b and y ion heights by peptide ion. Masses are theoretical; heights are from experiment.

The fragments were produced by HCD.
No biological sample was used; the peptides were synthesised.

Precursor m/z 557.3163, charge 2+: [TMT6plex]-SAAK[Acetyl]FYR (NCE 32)
175.119/100 (y1)|315.195/36 (b4^2)|317.202/31 (b1)|338.182/9 (y2)|388.239/20 (b2)|459.276/17 (b3)|470.260/3 (b6^2)|485.251/6 (y3)|
629.382/81 (b4)|655.356/6 (y4)|726.393/13 (y5)|776.450/71 (b5)|797.430/20 (y6)|939.514/35 (b6)

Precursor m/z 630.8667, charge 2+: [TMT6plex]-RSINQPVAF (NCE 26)
166.086/4 (y1)|237.123/7 (y2)|350.719/2 (b4^2)|386.271/1 (b1)|414.748/15 (b5^2)|433.245/11 (y4)|463.274/23 (b6^2)|512.809/100 (b7^2)|
548.327/96 (b8^2)|561.303/1 (y5)|586.387/2 (b3)|700.430/5 (b4)|828.489/21 (b5)|1024.610/9 (b7)|1095.647/3 (b8)

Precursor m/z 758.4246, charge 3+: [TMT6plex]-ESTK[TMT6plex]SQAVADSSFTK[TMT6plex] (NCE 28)
359.213/11 (b1)|376.276/11 (y1)|452.779/7 (b4^2)|477.323/15 (y2)|496.295/4 (b5^2)|560.324/22 (b6^2)|595.843/41 (b7^2)|624.392/11 (y3)|
645.377/63 (b8^2)|680.895/33 (b9^2)|711.424/11 (y4)|738.409/100 (b10^2)|781.925/15 (b11^2)|798.456/37 (y5)|825.441/11 (b12^2)|898.975/7 (b13^2)|
913.483/11 (y6)|958.030/7 (y14^2)|984.520/15 (y7)|1083.588/7 (y8)

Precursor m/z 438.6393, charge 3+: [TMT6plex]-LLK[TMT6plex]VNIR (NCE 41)
175.119/98 (y1)|288.203/12 (y2)|343.254/45 (b1)|402.246/11 (y3)|407.302/100 (b3^2)|429.790/6 (y5^2)|456.338/29 (b2)|456.836/28 (b4^2)|
486.332/16 (y6^2)|501.314/13 (y4)|513.857/46 (b5^2)|570.399/10 (b6^2)|858.572/2 (y5)|971.656/3 (y6)

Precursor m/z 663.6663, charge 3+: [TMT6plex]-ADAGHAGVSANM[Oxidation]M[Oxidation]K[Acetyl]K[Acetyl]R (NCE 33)
175.119/10 (y1)|341.180/85 (b5^2)|345.224/5 (y2)|376.698/42 (b6^2)|405.209/100 (b7^2)|416.234/14 (b2)|454.743/25 (b8^2)|462.225/3 (y6^2)|
487.271/3 (b3)|497.744/1 (y7^2)|498.259/15 (b9^2)|515.330/6 (y3)|533.778/6 (b10^2)|544.293/41 (b4)|590.794/7 (y9^2)|662.365/4 (y4)|
664.317/31 (b12^2)|681.352/11 (b5)|752.389/3 (b6)|809.401/6 (y5)|908.479/4 (b8)|923.444/3 (y6)|994.481/2 (y7)|1081.513/8 (y8)|
1237.603/2 (y10)

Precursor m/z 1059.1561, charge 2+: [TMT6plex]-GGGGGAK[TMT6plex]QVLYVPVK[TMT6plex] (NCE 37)
287.192/3 (b1)|344.213/2 (b2)|376.276/42 (y1)|401.235/1 (b3)|458.256/1 (b4)|475.344/4 (y2)|515.278/2 (b5)|536.319/5 (b8^2)|
572.397/100 (y3)|585.853/12 (b9^2)|642.395/27 (b10^2)|671.465/17 (y4)|723.927/45 (b11^2)|766.502/2 (y9^2)|773.461/35 (b12^2)|802.021/2 (y10^2)|
821.988/2 (b13^2)|834.529/9 (y5)|859.042/1 (y12^2)|871.522/4 (b14^2)|887.553/1 (y13^2)|916.064/2 (y14^2)|943.573/11 (b7)|947.613/8 (y6)|
1046.681/4 (y7)|1071.631/18 (b8)|1170.700/22 (b9)|1174.740/3 (y8)|1283.784/26 (b10)|1446.847/32 (b11)|1545.915/30 (b12)|1742.036/2 (b14)

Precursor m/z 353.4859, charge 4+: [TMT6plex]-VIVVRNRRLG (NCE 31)
189.123/2 (y2)|308.188/3 (y5^2)|323.874/3 (y8^3)|329.239/100 (b1)|345.224/4 (y3)|361.568/12 (y9^3)|386.238/2 (y6^2)|408.273/1 (b8^3)|
435.773/13 (y7^2)|442.323/67 (b2)|445.968/3 (b9^3)|485.307/21 (y8^2)|501.326/1 (y4)|541.391/14 (b3)|541.849/43 (y9^2)|615.369/2 (y5)|
640.460/1 (b4)

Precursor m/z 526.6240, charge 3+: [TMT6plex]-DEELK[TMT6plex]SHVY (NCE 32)
182.081/4 (y1)|281.150/8 (y2)|345.197/2 (b1)|474.240/3 (b2)|505.241/1 (y4)|537.316/43 (b5^2)|580.832/100 (b6^2)|603.282/11 (b3)|
649.361/61 (b7^2)|716.366/3 (b4)